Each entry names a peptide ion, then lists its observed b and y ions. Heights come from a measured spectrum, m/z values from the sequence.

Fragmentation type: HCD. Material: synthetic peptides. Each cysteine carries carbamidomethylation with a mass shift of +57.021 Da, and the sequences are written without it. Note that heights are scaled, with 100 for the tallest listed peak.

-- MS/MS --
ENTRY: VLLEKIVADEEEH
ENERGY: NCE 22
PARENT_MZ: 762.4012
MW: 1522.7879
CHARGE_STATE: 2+
Mass                  Relative intensity    Ion
=================================================================
156.077               100                   y1
213.160               56                    b2
285.119               37                    y2
326.244               28                    b3
414.162               16                    y3
455.286               53                    b4
543.205               44                    y4
583.381               21                    b5
599.783               28                    y10++
656.325               91                    y11++
658.231               49                    y5
696.465               77                    b6
712.867               21                    y12++
729.269               86                    y6
795.534               58                    b7
828.337               91                    y7
866.571               28                    b8
941.421               74                    y8
981.598               21                    b9
1069.516              42                    y9
1198.559              23                    y10
1239.683              12                    b11
1368.726              44                    b12

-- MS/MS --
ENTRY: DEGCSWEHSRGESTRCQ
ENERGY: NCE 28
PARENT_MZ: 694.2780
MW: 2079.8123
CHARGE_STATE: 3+
Mass                  Relative intensity    Ion
=================================================================
147.076               5                     y1
245.077               32                    b2
302.098               11                    b3
462.129               5                     b4
497.230               3                     y8++
540.746               22                    y9++
609.276               38                    y10++
651.288               5                     y5
673.797               38                    y11++
715.773               3                     b12++
766.837               38                    y12++
810.353               73                    y13++
837.352               3                     y7
890.368               24                    y14++
918.879               100                   y15++

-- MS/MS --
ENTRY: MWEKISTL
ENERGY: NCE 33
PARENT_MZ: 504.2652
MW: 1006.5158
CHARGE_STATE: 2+
Mass                  Relative intensity    Ion
=================================================================
132.102               38                    y1
233.150               28                    y2
288.136               7                     b4++
318.127               41                    b2
320.182               5                     y3
433.266               5                     y4
438.745               7                     y7++
447.170               14                    b3
561.361               46                    y5
575.265               6                     b4
688.349               11                    b5
690.403               100                   y6
775.381               8                     b6
876.483               59                    y7

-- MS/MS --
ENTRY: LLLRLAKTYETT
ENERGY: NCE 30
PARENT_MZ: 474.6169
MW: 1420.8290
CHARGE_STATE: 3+
Mass                  Relative intensity    Ion
=================================================================
120.066               100                   y1
221.113               28                    y2
227.175               37                    b2
455.316               4                     b8++
496.361               12                    b4
598.338               78                    y10++
601.369               14                    b10++
609.445               6                     b5
651.893               13                    b11++
654.880               59                    y11++
680.482               40                    b6
808.577               15                    b7
909.624               5                     b8

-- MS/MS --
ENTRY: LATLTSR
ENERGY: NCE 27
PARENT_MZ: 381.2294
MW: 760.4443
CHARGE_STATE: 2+
Mass                  Relative intensity    Ion
=================================================================
175.119               76                    y1
185.128               54                    b2
238.645               3                     y4++
262.151               93                    y2
286.176               28                    b3
289.169               2                     y5++
363.199               94                    y3
399.260               36                    b4
476.283               100                   y4
500.308               17                    b5
577.330               100                   y5
587.340               7                     b6
648.367               39                    y6

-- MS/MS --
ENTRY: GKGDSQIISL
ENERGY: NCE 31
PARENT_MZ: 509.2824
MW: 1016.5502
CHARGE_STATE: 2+
Mass                  Relative intensity    Ion
=================================================================
132.102               44                    y1
186.124               9                     b2
219.134               100                   y2
445.204               6                     b5
573.263               39                    b6
686.347               84                    b7
799.431               33                    b8
886.463               12                    b9

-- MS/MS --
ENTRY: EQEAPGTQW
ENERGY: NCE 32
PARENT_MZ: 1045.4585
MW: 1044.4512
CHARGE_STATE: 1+
Mass                  Relative intensity    Ion
=================================================================
258.108               5                     b2
333.156               8                     y2
387.151               5                     b3
434.203               3                     y3
458.188               2                     b4
588.278               100                   y5
659.315               9                     y6
713.310               5                     b7

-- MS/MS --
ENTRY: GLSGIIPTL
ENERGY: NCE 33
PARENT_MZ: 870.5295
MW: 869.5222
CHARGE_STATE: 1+
Mass                  Relative intensity    Ion
=================================================================
171.113               20                    b2
233.150               22                    y2
258.145               29                    b3
315.166               68                    b4
330.202               100                   y3
428.250               99                    b5
443.286               22                    y4
541.334               10                    b6

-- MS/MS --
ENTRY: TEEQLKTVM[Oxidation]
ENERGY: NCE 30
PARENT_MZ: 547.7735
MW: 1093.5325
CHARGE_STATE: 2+
Mass                  Relative intensity    Ion
=================================================================
166.053               67                    y1
231.098               100                   b2
265.122               11                    y2
360.140               15                    b3
366.169               6                     y3
488.199               10                    b4
494.264               29                    y4
601.283               9                     b5
607.348               52                    y5
735.407               30                    y6
830.425               11                    b7
864.450               74                    y7
929.494               15                    b8
993.492               6                     y8

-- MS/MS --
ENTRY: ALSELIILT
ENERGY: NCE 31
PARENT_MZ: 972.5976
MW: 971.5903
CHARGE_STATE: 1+
Mass                  Relative intensity    Ion
=================================================================
185.128               8                     b2
233.150               3                     y2
272.160               6                     b3
401.203               44                    b4
514.287               100                   b5
627.371               70                    b6
740.455               15                    b7

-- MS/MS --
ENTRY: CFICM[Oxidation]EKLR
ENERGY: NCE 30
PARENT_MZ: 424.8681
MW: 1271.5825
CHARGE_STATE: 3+
Mass                  Relative intensity    Ion
=================================================================
175.119               23                    y1
288.203               16                    y2
308.106               12                    b2
346.692               10                    y5++
416.298               17                    y3
421.190               5                     b3
426.707               100                   y6++
483.249               58                    y7++
545.341               23                    y4
556.783               18                    y8++
581.221               1                     b4
692.376               19                    y5
852.407               26                    y6